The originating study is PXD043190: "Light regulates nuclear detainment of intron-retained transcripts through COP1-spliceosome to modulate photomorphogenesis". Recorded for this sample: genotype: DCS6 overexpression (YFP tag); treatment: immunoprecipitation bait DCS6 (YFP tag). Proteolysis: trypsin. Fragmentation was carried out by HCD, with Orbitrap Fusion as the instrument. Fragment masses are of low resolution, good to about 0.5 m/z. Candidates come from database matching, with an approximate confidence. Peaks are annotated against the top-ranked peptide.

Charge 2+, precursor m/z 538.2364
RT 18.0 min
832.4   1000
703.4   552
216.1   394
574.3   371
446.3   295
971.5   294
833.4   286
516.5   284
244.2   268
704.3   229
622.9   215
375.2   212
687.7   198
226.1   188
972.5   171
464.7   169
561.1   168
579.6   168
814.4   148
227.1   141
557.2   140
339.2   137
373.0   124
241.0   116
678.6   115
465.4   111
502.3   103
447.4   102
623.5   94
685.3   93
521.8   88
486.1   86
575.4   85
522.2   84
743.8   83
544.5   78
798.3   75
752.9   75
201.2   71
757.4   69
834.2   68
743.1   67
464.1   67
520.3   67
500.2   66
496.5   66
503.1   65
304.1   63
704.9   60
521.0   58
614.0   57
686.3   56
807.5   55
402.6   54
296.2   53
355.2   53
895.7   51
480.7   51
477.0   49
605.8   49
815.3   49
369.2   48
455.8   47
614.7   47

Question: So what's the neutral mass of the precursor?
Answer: First m/z − 1.00728, then × 2: 1074.458 Da.

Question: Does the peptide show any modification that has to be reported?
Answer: The answer is no.

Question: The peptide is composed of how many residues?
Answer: It contains 9 residues.

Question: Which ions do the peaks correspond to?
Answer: a2 (216.1); b2-H2O (226.1); b2 (244.2); y2 (304.1); b3-H2O (355.2); y3 (375.2); y4 (446.3); y4 isotope (447.4); b4 (502.3); y5 (574.3); y5 isotope (575.4); y6-H2O (685.3); y6 (703.4); y6 isotope (704.3); y7-H2O (814.4); y7-H2O isotope (815.3); y7 (832.4); y7 isotope (833.4)

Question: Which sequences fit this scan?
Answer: NEEEQAAER, probability 99%

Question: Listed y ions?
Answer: y2, y3, y4, y5, y6 and y7.

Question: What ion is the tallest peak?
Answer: m/z 832.4, ion y7, the last 7 residues (EEQAAER), charge 1+.